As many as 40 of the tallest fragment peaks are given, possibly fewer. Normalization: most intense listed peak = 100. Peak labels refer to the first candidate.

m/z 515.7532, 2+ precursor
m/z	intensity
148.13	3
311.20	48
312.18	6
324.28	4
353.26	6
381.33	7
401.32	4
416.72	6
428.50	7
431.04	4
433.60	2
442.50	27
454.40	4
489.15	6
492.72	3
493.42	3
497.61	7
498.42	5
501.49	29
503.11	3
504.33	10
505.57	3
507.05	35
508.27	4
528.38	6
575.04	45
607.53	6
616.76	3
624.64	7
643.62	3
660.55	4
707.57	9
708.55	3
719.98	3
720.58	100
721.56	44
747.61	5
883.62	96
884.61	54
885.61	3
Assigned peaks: y1 148.13, y2 311.20, b3 324.28, b7^2+ 442.50, p-H2O^2+ 507.05, b5 607.53, y5 707.57, y5 iso1 708.55, b6 720.58, b6 iso1 721.56, b7 883.62, b7 iso1 884.61
Likeliest peptide: SVHPWIYE, 85% or something unlisted, 15%
Modified residues: none
Formula: C50H67N11O13
Theoretical neutral mass: 1029.4920 Da
Precursor mass error: -0.1 ppm
Matched intensity: 68%
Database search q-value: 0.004
Order not shown by the fragments: S1-H3, P4-W5

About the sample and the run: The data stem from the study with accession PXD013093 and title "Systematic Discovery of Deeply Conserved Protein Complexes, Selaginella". Sample from Selaginella moellendorffii. Recorded for this sample: run type: fraction series; material: green tissue; extract: native protein extract, size exclusion chromatography; fraction: SEC fraction 23. The peptides come from proteins digested with trypsin. The experiment used Orbitrap Fusion Lumos as its mass spectrometer. The fragment scans are low resolution (about ±0.5 m/z).